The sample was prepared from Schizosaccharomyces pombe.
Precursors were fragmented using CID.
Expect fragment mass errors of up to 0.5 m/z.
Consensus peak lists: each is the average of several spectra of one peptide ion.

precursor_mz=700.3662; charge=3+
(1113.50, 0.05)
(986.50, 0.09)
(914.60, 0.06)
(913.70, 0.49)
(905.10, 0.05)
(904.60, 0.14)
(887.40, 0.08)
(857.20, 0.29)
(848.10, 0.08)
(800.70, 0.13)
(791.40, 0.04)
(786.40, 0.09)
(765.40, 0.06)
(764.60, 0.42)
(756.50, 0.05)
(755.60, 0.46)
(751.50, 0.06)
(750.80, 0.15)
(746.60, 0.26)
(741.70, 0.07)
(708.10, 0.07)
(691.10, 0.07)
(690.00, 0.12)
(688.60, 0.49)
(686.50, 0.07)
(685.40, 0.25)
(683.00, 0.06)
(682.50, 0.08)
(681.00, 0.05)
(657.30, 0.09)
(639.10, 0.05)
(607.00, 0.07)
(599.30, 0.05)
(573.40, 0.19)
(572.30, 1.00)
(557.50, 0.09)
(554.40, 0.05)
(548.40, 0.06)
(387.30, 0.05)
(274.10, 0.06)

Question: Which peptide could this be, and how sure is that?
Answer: LC[+57.0215]ILVSHYPETTLPGEAAK
Confidence: 0.99

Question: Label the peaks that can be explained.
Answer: y6 (572.30); y17++ (913.70); b13-H2O++ (755.60); b13++ (764.60); y16++ (857.20); y7 (685.40); y6 13C (573.40); y14++ (750.80); y17-H2O++ (904.60); y15++ (800.70); y11++ (557.50); b11++ (657.30); y8 (786.40); b8 (986.50); y16-H2O++ (848.10); y9 (887.40); b10++ (607.00); b12++ (708.10); y11-H2O++ (548.40); b2 (274.10); y12++ (639.10); b3 (387.30); b5 (599.30); y11 (1113.50); y15-H2O++ (791.40)

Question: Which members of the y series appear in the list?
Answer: y6, y7, y8, y9, y11, y12, y14, y15, y16 and y17.

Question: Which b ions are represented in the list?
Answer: b2, b3, b5, b8, b10, b11, b12 and b13.

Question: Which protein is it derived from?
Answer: Profilin (cdc3, P39825), residues 95 to 113.